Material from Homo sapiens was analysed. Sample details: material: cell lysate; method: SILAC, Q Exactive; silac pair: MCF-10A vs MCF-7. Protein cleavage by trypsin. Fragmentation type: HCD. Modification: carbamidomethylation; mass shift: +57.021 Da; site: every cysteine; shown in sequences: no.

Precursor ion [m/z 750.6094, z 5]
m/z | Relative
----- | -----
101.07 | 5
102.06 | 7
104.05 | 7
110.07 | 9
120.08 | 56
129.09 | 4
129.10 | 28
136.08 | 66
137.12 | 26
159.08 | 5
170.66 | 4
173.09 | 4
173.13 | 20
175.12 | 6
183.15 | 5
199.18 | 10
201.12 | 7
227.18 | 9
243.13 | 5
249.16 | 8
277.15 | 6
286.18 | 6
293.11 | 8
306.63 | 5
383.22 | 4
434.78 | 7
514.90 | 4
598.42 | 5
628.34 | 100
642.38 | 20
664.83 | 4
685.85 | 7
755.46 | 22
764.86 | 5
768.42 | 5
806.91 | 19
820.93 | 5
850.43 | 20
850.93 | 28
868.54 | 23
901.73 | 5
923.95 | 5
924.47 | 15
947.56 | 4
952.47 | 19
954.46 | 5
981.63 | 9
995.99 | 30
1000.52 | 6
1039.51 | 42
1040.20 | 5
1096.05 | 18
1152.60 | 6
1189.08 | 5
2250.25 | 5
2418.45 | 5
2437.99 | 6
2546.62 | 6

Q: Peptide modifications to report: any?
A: No modifications to list.

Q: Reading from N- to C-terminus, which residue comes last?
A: Arginine (R).

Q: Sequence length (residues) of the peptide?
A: It contains 33 residues.

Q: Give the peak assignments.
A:
175.12,y1 +R
628.34,y10++
685.85,y11++ +D
806.91,y13++ +LE
850.43,y14++ +S
923.95,y15++ +F
952.47,y16++ +G
995.99,y17++ +S
1039.51,y18++ +S
1096.05,y19++ +L
1152.60,y20++ +L
642.38,b6
755.46,b7 +I
868.54,b8 +L
434.78,b8++
981.63,b9 +L
2250.25,b21
173.09,int TA
173.13,int LS-CO
199.18,int IL-CO
201.12,int LS
227.18,int IL
243.13,int LE
249.16,int LY-CO
277.15,int LY
286.18,int TAL
293.11,int YE
101.07,immonium Q
102.06,immonium E
110.07,immonium H
120.08,immonium F
136.08,immonium Y
850.93,y14++ isotope

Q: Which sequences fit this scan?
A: SVKDLVILLYETALLSSGFSLEDPQTHANRIYR
Reliability: 99%

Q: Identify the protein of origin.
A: Heat shock protein HSP 90-alpha (HSP90AA1, P07900), residues 658 to 690.

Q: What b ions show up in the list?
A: b6, b7, b8, b9 and b21.

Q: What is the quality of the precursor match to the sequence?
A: The calculated m/z comes out at 750.6040, for an error of +7.2 ppm.

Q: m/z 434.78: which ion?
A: Peak m/z 434.78 -> b8++: the first 8 residues (SVKDLVIL), charge 2+.